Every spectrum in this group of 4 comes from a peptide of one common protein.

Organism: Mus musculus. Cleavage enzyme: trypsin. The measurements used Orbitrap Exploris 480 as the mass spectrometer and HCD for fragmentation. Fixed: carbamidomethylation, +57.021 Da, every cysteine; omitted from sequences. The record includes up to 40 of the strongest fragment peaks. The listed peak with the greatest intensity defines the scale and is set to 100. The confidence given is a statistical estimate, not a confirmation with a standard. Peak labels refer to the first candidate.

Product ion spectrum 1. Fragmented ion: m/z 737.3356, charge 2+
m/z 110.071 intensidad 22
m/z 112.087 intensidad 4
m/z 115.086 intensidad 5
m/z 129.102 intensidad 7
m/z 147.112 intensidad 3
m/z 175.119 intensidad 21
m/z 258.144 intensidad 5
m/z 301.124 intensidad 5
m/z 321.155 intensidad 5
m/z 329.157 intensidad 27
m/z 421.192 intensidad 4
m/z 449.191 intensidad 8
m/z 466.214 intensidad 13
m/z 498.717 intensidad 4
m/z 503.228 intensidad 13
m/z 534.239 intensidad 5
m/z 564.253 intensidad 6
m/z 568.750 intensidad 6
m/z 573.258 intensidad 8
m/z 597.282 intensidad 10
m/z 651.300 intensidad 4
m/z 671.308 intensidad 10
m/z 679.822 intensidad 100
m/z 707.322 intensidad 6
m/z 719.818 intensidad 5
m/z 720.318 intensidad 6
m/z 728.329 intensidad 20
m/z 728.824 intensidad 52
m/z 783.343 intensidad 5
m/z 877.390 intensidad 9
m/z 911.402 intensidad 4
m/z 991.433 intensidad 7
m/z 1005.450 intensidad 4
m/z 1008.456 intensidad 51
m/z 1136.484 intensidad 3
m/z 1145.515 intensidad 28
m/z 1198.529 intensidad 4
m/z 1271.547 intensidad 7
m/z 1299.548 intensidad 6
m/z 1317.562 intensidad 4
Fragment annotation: imm. H = 110.071 | imm. R-NH3 = 112.087 | y1 = 175.119 | y2-NH3 = 321.155 | b3 = 329.157 | b4-NH3 = 449.191 | b4 = 466.214 | b9++ = 503.228 | y9-H2O++ = 564.253 | b10++ = 568.750 | y9++ = 573.258 | y4 = 597.282 | y11-NH3++ = 671.308 | y11++ = 679.822 | prec-H2O++ = 728.329 | prec-NH3++ = 728.824 | y6 = 783.343 | b8 = 877.390 | y7 = 911.402 | y8-NH3 = 991.433 | b9 = 1005.450 | y8 = 1008.456 | b10 = 1136.484 | y9 = 1145.515 | b11 = 1299.548
Candidates, best first: {"DGRHPQGEQMYR": "high, 99%"}

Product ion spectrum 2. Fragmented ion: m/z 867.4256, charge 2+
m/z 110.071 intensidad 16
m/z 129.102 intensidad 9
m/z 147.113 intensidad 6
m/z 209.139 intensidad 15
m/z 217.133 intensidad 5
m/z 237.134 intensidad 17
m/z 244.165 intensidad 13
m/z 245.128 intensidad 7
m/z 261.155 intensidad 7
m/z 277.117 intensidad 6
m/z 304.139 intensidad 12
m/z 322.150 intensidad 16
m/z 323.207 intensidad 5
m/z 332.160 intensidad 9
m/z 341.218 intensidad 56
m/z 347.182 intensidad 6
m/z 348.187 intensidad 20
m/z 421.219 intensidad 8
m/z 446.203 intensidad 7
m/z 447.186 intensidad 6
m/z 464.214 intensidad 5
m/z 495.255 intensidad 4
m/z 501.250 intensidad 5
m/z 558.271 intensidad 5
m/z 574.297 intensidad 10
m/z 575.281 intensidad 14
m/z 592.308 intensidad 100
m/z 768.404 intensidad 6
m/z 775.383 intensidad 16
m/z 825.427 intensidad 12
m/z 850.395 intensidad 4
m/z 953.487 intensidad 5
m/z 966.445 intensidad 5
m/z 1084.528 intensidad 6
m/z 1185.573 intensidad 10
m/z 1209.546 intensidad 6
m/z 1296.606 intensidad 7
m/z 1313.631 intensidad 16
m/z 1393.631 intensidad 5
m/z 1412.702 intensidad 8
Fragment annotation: imm. H = 110.071 | y1-H2O = 129.102 | y1 = 147.113 | internal-HV-CO = 209.139 | internal-HV = 237.134 | y2 = 244.165 | b3-H2O = 304.139 | b3 = 322.150 | y3-H2O = 323.207 | y3 = 341.218 | b4 = 421.219 | y4 = 501.250 | y5 = 558.271 | y7 = 768.404 | y14++ = 775.383 | y8 = 825.427 | y9 = 953.487 | b9 = 966.445 | y10 = 1084.528 | y11 = 1185.573 | y12-NH3 = 1296.606 | y12 = 1313.631 | b13 = 1393.631 | y13 = 1412.702
Candidates, best first: {"SPHVQTMQGPLGCPPK": "high, 99%"}

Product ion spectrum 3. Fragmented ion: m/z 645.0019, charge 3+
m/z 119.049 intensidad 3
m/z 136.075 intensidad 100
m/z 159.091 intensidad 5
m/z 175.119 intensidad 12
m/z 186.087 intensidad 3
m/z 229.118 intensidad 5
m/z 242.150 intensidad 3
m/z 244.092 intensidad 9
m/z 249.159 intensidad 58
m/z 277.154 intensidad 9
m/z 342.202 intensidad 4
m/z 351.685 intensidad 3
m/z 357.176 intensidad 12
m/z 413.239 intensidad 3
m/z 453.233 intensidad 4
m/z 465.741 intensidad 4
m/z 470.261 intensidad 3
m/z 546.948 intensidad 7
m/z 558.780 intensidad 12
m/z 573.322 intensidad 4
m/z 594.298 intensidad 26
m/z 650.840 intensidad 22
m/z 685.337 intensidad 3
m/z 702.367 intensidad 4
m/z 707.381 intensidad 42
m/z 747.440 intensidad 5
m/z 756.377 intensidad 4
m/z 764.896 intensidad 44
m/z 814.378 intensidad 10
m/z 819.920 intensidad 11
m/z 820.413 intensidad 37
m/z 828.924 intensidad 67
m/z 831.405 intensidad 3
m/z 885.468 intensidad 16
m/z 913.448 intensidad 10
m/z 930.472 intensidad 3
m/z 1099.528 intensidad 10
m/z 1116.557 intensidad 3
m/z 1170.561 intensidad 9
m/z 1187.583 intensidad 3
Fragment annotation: imm. Y = 136.075 | imm. W = 159.091 | y1 = 175.119 | internal-DL = 229.118 | internal-LQ = 242.150 | internal-QD = 244.092 | a2 = 249.159 | b2 = 277.154 | internal-DLL = 342.202 | y5++ = 351.685 | internal-LQD = 357.176 | internal-DLLA = 413.239 | y7++ = 465.741 | internal-LQDL = 470.261 | y8++ = 558.780 | y4 = 573.322 | y9++ = 594.298 | y10++ = 650.840 | y5-NH3 = 685.337 | y5 = 702.367 | y11++ = 707.381 | y12-NH3++ = 756.377 | y12++ = 764.896 | y6-NH3 = 814.378 | y13-H2O++ = 819.920 | y13-NH3++ = 820.413 | y13++ = 828.924 | y6 = 831.405 | y14++ = 885.468 | y7-NH3 = 913.448 | y7 = 930.472 | y8-NH3 = 1099.528 | y8 = 1116.557 | y9-NH3 = 1170.561 | y9 = 1187.583
Candidates, best first: {"YLQDLLAWVEENQRR": "high, 99%"}

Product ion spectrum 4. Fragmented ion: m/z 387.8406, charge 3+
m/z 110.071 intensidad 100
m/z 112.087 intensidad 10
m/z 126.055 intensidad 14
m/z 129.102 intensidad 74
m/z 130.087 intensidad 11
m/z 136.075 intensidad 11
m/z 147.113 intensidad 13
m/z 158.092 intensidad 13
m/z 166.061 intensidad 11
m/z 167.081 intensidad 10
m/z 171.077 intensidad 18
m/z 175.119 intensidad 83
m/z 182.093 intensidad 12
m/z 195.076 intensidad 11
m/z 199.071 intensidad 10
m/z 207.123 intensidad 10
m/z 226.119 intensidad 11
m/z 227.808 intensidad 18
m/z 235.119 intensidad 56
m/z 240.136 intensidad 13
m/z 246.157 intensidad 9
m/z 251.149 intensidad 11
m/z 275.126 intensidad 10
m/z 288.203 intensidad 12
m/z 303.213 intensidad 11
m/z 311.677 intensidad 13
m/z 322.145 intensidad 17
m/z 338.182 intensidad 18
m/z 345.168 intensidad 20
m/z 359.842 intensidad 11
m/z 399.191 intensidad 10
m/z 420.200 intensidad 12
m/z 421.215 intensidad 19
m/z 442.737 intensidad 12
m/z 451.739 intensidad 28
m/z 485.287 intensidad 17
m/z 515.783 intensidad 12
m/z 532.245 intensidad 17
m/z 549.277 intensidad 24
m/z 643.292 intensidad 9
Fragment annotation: imm. H = 110.071 | imm. R-NH3 = 112.087 | imm. Y = 136.075 | y1-NH3 = 158.092 | y1 = 175.119 | b3++ = 182.093 | a2 = 207.123 | internal-PQ = 226.119 | b2 = 235.119 | b5++ = 275.126 | y2 = 338.182 | b3-H2O = 345.168 | b4 = 420.200 | y4-CH4SO = 549.277
Candidates, best first: {"HPQGEQM(+15.99)YR": "high, 98%"}

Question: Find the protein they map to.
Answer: Plectin (Plec, Q9QXS1).